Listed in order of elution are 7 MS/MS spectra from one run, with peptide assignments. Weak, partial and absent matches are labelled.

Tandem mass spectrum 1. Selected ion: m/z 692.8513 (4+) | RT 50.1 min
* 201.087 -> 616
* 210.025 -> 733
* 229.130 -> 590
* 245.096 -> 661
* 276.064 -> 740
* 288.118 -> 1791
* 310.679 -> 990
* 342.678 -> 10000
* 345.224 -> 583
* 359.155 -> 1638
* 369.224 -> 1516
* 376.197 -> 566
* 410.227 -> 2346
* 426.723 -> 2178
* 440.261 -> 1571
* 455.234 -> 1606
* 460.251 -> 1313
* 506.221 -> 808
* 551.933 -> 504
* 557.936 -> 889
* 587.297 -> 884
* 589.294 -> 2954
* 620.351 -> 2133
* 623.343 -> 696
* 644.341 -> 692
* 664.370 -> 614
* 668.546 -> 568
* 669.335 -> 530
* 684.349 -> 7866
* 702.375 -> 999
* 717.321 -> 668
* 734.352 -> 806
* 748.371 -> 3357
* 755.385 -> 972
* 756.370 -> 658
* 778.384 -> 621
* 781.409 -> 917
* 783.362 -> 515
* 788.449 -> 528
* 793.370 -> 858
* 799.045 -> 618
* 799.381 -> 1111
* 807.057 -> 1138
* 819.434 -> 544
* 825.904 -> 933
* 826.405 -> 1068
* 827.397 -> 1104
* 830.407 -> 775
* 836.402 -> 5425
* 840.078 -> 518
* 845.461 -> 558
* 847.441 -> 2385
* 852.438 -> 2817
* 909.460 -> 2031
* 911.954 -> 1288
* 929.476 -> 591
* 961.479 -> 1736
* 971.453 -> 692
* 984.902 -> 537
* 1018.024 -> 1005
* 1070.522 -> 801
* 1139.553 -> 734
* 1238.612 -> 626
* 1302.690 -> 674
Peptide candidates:
* SAEAFGK(carb)IVAERPGTNSTGPAPM(ox)APPR (0.90)
Mods: carbamylation on K7 and oxidation on M23 | Elemental formula: C118H190N36O39S | Protein's organism: Homo sapiens | Stretches of unproven order: S1-E3, G6-K7, A10-R12, P13-T18, P25-R27
Interpreted peaks: 369.22 [y3 +PPR], 440.26 [y4 +A], 587.30 [y5 +M(ox)], 684.35 [y6 +P], 342.68 [y6++], 755.39 [y7 +A], 852.44 [y8 +P], 426.72 [y8++], 909.46 [y9 +G], 455.23 [y9++], 911.95 [y18++], 961.48 [y19++ +V], 1018.02 [y20++ +I], 288.12 [b3 +SAE], 359.16 [b4 +A], 506.22 [b5 +F], 734.35 [b7 +GK(carb)], 1302.69 [b12], 620.35 [y6-CH4SO], 310.68 [y6-CH4SO++], 845.46 [y9-CH4SO], 717.32 [b7-NH3], 830.41 [b8-NH3], 929.48 [b9-NH3], 201.09 [AE internal], 229.13 [GK(carb) internal], 245.10 [PM(ox) internal], 376.20 [FGK(carb) internal]

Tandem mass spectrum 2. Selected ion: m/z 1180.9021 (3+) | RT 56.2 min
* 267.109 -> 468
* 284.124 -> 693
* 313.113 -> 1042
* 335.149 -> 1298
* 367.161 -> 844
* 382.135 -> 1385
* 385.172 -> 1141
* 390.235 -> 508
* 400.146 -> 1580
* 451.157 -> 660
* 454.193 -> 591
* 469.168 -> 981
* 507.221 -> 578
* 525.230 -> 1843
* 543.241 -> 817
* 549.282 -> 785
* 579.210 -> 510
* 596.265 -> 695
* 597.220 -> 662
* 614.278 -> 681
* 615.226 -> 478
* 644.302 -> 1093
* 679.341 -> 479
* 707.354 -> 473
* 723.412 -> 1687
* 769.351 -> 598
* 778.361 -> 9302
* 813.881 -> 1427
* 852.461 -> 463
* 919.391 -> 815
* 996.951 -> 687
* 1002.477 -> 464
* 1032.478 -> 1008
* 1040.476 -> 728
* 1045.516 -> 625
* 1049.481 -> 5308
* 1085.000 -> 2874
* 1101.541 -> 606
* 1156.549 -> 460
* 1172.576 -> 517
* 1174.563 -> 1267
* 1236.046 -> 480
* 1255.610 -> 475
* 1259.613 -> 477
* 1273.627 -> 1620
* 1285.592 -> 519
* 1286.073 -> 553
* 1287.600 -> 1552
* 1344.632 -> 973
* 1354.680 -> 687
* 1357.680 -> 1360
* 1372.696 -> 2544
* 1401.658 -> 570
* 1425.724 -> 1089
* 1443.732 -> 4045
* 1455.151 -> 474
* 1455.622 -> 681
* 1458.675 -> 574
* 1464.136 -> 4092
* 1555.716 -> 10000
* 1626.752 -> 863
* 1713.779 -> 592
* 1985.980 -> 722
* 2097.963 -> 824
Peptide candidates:
* LASPSGSTSSGLEVVAPEGTSAPGGGPGTLD(-h2o)DSATIC(cam)R (0.20)
* LASPSGSTSSGLEVVAPEGTSAPGGGPGTLDD(-h2o)SATIC(cam)R (0.20)
* other (0.60)
Positional isomers that this scan does not fully resolve.
Interpreted peaks, assuming the first: 335.15 [y2 +C(cam)R], 549.28 [y4 +TI], 707.35 [y6 +SA], 919.39 [y8 +D(-h2o)D], 1032.48 [y9 +L], 1287.60 [y12 +PGT], 644.30 [y12++], 1344.63 [y13 +G], 1401.66 [y14 +G], 1458.68 [y15 +G], 1555.72 [y16 +P], 778.36 [y16++], 1626.75 [y17 +A], 813.88 [y17++], 1713.78 [y18 +S], 2097.96 [y22], 1049.48 [y22++], 1085.00 [y23++ +A], 1045.52 [b12], 1174.56 [b13 +E], 1273.63 [b14 +V], 1372.70 [b15 +V], 1443.73 [b16 +A], 1985.98 [b22], 769.35 [y16-H2O++], 1040.48 [y22-H2O++], 1156.55 [b13-H2O], 1255.61 [b14-H2O], 1354.68 [b15-H2O], 1425.72 [b16-H2O], 284.12 [PEG internal], 385.17 [PEGT internal], 543.24 [PEGTSA internal]

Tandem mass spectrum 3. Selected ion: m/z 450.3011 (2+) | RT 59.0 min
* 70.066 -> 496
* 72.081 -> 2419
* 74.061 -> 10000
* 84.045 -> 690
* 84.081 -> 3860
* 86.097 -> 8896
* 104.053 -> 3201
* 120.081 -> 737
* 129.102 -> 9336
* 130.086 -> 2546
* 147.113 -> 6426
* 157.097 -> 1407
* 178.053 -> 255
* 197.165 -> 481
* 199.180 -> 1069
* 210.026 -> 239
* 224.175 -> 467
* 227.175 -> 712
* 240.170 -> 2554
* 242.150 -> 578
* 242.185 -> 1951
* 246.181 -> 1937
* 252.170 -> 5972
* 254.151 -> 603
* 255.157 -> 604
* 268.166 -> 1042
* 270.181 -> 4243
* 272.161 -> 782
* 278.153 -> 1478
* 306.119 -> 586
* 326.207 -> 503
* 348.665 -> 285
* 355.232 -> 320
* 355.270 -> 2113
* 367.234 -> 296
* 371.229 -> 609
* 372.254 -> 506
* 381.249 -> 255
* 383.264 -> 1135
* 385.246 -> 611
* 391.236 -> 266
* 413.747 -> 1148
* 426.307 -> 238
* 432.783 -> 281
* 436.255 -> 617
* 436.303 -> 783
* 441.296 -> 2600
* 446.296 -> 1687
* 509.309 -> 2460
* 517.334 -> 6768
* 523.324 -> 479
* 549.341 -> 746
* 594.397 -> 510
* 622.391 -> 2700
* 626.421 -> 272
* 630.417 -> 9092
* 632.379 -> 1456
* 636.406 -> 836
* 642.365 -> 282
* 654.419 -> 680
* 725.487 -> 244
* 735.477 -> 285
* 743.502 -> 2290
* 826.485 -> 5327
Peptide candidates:
* (fo)-KLLASLVK (0.60)
* K(fo)LLASLVK (0.30)
Positional isomers that this scan does not fully resolve.
Protein's organism: Homo sapiens
Interpreted peaks, assuming the first: 147.11 [y1 +K], 246.18 [y2 +V], 446.30 [y4 +SL], 517.33 [y5 +A], 630.42 [y6 +L], 743.50 [y7 +L], 372.25 [y7++], 157.10 [b1 +(fo)-K], 270.18 [b2 +L], 383.26 [b3 +L], 654.42 [b6 +ASL], 130.09 [y1-NH3], 725.49 [y7-H2O], 252.17 [b2-H2O], 523.32 [b5-H2O], 636.41 [b6-H2O], 735.48 [b7-H2O], 129.10 [a1], 242.19 [a2], 355.27 [a3], 626.42 [a6], 441.30 [precursor-H2O++], 199.18 [LL-CO internal], 227.18 [LL internal], 254.15 [LAS-H2O internal], 272.16 [LAS internal], 371.23 [ASLV internal], 385.25 [LLAS internal], 72.08 [Imm-V], 84.08 [Imm-K-NH3], 86.10 [Imm-L/I]

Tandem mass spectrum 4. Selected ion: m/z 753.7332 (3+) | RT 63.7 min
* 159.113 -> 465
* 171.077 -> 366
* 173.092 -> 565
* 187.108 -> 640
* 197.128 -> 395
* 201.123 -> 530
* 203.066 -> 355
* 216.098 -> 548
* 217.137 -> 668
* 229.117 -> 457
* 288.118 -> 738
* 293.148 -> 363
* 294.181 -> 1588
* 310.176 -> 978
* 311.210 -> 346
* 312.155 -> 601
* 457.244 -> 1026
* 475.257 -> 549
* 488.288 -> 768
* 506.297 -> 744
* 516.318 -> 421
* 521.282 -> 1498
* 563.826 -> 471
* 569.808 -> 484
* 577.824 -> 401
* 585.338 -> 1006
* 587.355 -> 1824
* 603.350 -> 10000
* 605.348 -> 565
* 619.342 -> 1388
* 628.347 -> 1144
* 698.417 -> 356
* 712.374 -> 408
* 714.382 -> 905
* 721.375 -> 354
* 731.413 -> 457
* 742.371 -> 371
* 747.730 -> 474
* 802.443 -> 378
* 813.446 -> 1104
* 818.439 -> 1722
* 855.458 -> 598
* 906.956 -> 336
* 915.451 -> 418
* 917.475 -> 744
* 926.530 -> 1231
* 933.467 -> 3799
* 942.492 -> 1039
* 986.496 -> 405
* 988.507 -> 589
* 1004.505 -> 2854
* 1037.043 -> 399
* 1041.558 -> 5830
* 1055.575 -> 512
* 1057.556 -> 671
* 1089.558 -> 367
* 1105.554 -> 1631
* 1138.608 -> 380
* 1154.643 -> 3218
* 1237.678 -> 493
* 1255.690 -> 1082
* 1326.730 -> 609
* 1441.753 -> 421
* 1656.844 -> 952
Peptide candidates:
* VSLERLDLDLTADSQPP(ox)VFK (0.70)
* other (0.30)
Interpreted peaks: 294.18 [y2 +FK], 197.13 [y3++ +V], 506.30 [y4 +P(ox)], 603.35 [y5 +P], 731.41 [y6 +Q], 818.44 [y7 +S], 933.47 [y8 +D], 1004.51 [y9 +A], 1105.55 [y10 +T], 1037.04 [y18++], 187.11 [b2 +VS], 585.34 [b5 +LER], 698.42 [b6 +L], 813.45 [b7 +D], 926.53 [b8 +L], 1041.56 [b9 +D], 521.28 [b9++], 1154.64 [b10 +L], 577.82 [b10++], 1255.69 [b11 +T], 628.35 [b11++], 1326.73 [b12 +A], 1441.75 [b13 +D], 721.38 [b13++], 1656.84 [b15 +SQ], 488.29 [y4-H2O], 714.38 [y6-NH3], 915.45 [y8-H2O], 986.50 [y9-H2O], 1237.68 [b11-H2O], 619.34 [b11-H2O++], 712.37 [b13-H2O++], 159.11 [a2], 747.73 [precursor-H2O+++], 173.09 [TA internal], 201.12 [SL internal], 203.07 [DS internal], 216.10 [SQ internal], 229.12 [LD internal], 288.12 [TAD internal], 310.18 [PP(ox)V internal], 457.24 [PP(ox)VF internal]

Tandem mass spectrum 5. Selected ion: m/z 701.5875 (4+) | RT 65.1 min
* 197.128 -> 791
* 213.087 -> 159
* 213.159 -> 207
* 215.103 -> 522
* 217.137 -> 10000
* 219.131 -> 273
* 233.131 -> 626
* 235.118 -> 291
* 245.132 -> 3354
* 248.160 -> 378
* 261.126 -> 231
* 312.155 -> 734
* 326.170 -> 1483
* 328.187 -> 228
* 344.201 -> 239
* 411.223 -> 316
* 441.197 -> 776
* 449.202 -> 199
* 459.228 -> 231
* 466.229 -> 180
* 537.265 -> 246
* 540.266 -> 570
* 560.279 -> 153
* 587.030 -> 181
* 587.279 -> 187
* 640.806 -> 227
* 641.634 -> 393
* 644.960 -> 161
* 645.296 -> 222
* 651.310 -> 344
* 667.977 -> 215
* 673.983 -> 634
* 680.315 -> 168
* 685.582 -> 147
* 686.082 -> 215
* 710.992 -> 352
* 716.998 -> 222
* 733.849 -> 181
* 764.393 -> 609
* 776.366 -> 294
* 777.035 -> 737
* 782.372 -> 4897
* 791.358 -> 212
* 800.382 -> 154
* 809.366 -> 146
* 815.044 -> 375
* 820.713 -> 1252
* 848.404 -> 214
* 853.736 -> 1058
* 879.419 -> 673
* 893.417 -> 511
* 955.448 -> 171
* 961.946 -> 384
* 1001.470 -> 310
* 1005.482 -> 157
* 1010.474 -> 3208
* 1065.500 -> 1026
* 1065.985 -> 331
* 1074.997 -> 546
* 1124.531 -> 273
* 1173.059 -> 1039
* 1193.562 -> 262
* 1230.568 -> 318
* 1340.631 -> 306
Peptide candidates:
* MIVDPVEPHGEMKFQWDLNAW(diox)TK (0.90)
Mods: dioxidation on W21 | Elemental formula: C127H187N31O37S2 | Protein's organism: Homo sapiens | Stretches of unproven order: M1-I2, G10-E11, M12-K13, T22-K23
Interpreted peaks: 248.16 [y2 +TK], 466.23 [y3 +W(diox)], 537.27 [y4 +A], 651.31 [y5 +N], 764.39 [y6 +L], 879.42 [y7 +D], 1065.50 [y8 +W], 1193.56 [y9 +Q], 1340.63 [y10 +F], 800.38 [y12++ +MK], 893.42 [y14++ +GE], 961.95 [y15++ +H], 641.63 [y15+++], 1010.47 [y16++ +P], 673.98 [y16+++], 1075.00 [y17++ +E], 717.00 [y17+++], 1124.53 [y18++ +V], 1173.06 [y19++ +P], 782.37 [y19+++], 1230.57 [y20++ +D], 820.71 [y20+++], 853.74 [y21+++ +V], 245.13 [b2 +MI], 344.20 [b3 +V], 459.23 [b4 +D], 449.20 [y3-NH3], 1001.47 [y16-H2O++], 1065.99 [y17-H2O++], 217.14 [a2], 197.13 [PV internal], 213.09 [DP internal], 213.16 [IV internal], 215.10 [VD internal], 235.12 [PH internal], 312.16 [VDP internal], 326.17 [PVE internal], 328.19 [IVD internal], 411.22 [VDPV internal], 441.20 [DPVE internal], 560.28 [PVEPH internal], 680.32 [PHGEMK internal]

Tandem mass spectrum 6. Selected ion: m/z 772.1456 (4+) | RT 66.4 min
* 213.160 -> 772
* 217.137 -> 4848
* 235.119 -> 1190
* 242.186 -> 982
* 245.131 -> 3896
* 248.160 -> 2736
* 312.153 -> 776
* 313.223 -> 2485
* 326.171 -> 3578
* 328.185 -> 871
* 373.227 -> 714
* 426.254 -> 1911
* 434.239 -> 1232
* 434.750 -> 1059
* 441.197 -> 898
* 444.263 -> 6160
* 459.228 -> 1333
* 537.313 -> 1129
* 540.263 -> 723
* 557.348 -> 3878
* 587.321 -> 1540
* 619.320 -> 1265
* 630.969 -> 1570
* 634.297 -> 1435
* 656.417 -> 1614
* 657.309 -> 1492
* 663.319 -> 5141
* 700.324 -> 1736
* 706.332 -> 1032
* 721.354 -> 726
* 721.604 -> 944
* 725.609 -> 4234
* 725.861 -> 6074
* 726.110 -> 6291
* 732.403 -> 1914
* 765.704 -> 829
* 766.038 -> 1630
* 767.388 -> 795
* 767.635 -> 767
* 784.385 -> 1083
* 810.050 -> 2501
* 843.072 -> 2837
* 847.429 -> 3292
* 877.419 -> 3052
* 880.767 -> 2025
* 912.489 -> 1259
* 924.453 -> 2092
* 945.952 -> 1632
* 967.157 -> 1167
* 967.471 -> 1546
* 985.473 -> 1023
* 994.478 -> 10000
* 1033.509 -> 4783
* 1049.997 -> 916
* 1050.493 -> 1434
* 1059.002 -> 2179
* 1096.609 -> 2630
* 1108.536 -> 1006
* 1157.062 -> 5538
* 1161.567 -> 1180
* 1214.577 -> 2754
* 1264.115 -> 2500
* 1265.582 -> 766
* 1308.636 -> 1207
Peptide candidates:
* ALKMIVDPVEPHGEMKFQWDLNAWTK with an M+2 precursor (0.99)
Mods: none | Elemental formula: C142H215N35O38S2 | Protein's organism: Homo sapiens | Stretches of unproven order: A1-L2, G13-E14, M15-K16, N22-A23, T25-K26
Interpreted peaks: 248.16 [y2 +TK], 434.24 [y3 +W], 619.32 [y5 +NA], 732.40 [y6 +L], 847.43 [y7 +D], 1033.51 [y8 +W], 1161.57 [y9 +Q], 1308.64 [y10 +F], 784.39 [y12++ +MK], 877.42 [y14++ +GE], 945.95 [y15++ +H], 630.97 [y15+++], 994.48 [y16++ +P], 663.32 [y16+++], 1059.00 [y17++ +E], 706.33 [y17+++], 1108.54 [y18++ +V], 1157.06 [y19++ +P], 1214.58 [y20++ +D], 810.05 [y20+++], 1264.12 [y21++ +V], 843.07 [y21+++], 880.77 [y22+++ +I], 924.45 [y23+++ +M], 725.61 [y24++++ +K], 313.22 [b3 +ALK], 444.26 [b4 +M], 557.35 [b5 +I], 656.42 [b6 +V], 434.75 [b8++ +DP], 1096.61 [b10 +VE], 985.47 [y16-H2O++], 1050.00 [y17-H2O++], 1050.49 [y17-NH3++], 426.25 [b4-H2O], 767.39 [precursor-NH3++++], 213.16 [IV internal], 217.14 [MI-CO internal], 235.12 [PH internal], 242.19 [LK internal], 245.13 [MI internal], 312.15 [VDP internal], 326.17 [PVE internal], 328.19 [IVD internal], 373.23 [LKM internal], 441.20 [DPVE internal], 459.23 [MIVD internal], 725.86 [y24++++ iso1], 726.11 [y24++++ iso2], 767.64 [precursor-NH3++++ iso1]

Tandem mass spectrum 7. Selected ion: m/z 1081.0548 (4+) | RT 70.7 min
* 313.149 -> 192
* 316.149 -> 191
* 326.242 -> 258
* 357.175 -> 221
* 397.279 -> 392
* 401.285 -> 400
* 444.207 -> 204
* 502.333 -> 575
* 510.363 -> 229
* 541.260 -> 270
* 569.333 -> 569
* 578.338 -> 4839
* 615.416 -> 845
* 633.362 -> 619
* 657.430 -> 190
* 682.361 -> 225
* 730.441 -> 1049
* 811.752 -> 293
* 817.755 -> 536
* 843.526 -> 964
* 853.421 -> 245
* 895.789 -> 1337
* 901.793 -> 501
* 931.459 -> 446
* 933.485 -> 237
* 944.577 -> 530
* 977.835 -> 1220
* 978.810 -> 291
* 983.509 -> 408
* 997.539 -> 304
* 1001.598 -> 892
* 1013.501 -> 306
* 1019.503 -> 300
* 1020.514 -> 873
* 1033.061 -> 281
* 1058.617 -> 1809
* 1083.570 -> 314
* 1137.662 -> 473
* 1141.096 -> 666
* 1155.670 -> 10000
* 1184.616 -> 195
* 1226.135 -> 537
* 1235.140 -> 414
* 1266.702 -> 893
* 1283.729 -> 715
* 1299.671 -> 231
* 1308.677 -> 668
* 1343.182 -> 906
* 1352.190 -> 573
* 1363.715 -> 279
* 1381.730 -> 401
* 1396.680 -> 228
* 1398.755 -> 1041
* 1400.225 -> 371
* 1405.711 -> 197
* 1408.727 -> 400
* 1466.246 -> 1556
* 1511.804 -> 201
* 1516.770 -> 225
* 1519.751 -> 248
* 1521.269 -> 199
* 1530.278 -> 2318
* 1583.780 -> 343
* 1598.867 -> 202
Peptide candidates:
* VLLALFC(cam)HEPC(cam)RPLH(ox)QLATDSTFSLDQPGGTLDLTLIR (0.20)
* VLLALFC(cam)HEP(ox)C(cam)RPLHQLATDSTFSLDQPGGTLDLTLIR (0.05)
* VLLALFC(cam)HEPC(cam)RP(ox)LHQLATDSTFSLDQPGGTLDLTLIR (0.05)
* VLLALFC(cam)H(ox)EPC(cam)RPLHQLATDSTFSLDQPGGTLDLTLIR (0.05)
* other (0.65)
Positional isomers that this scan does not fully resolve.
Interpreted peaks, assuming the first: 401.29 [y3 +LIR], 502.33 [y4 +T], 615.42 [y5 +L], 730.44 [y6 +D], 843.53 [y7 +L], 944.58 [y8 +T], 1001.60 [y9 +G], 1058.62 [y10 +G], 1155.67 [y11 +P], 578.34 [y11++], 1283.73 [y12 +Q], 1398.76 [y13 +D], 1598.87 [y15 +SL], 326.24 [b3 +VLL], 397.28 [b4 +A], 510.36 [b5 +L], 657.43 [b6 +F], 1083.57 [b9 +C(cam)HE], 1519.75 [b26++], 1013.50 [b26+++], 1583.78 [b27++ +Q], 1137.66 [y11-H2O], 569.33 [y11-H2O++], 1266.70 [y12-NH3], 633.36 [y12-H2O++], 1381.73 [y13-NH3], 1396.68 [b24-H2O++], 313.15 [PGGT internal], 316.15 [SLD internal], 357.18 [LDQ internal], 444.21 [SLDQ internal], 541.26 [PGGTLD internal]

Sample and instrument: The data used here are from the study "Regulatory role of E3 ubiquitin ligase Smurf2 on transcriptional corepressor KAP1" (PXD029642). Sample species: Homo sapiens. Recorded for this sample: strain: HEK293T; material: cells; genotype: FLAG-KAP1 overexpression. The peptides result from digestion with trypsin. Instrument and fragmentation method: Q Exactive, HCD.